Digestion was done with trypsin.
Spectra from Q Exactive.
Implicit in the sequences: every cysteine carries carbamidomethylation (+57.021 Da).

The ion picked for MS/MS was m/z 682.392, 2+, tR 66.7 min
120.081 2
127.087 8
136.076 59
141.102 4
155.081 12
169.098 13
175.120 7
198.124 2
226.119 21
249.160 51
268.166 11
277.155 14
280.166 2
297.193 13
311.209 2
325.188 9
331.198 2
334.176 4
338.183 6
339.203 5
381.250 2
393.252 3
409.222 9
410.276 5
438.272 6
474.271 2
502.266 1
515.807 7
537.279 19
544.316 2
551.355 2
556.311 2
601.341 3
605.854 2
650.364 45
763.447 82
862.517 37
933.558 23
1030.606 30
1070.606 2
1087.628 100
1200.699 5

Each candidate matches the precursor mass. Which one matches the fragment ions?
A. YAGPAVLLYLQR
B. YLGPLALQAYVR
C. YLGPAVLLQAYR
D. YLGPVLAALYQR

Option C: YLGPAVLLQAYR. b and y ion matches: 2 for A, 9 for B, 16 for C and 10 for D.

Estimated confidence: 0.99
Interpreted peaks: internal GP-CO at 127.087, Imm-Y at 136.076, internal PA-CO at 141.102, internal GP at 155.081, internal PA at 169.098, y1 at 175.120, internal GPA at 226.119, a2 at 249.160, internal LGP at 268.166, b2 at 277.155, internal GPAV at 325.188, b3 at 334.176, y2 at 338.183, internal LGPA at 339.203, internal PAVL at 381.250, y3 at 409.222, a5 at 474.271, b5 at 502.266, y9^2 at 515.807, y4 at 537.279, y10^2 at 544.316, b6 at 601.341, y5 at 650.364, y6 at 763.447, y7 at 862.517, y8 at 933.558, y9 at 1030.606, y10-NH3 at 1070.606, y10 at 1087.628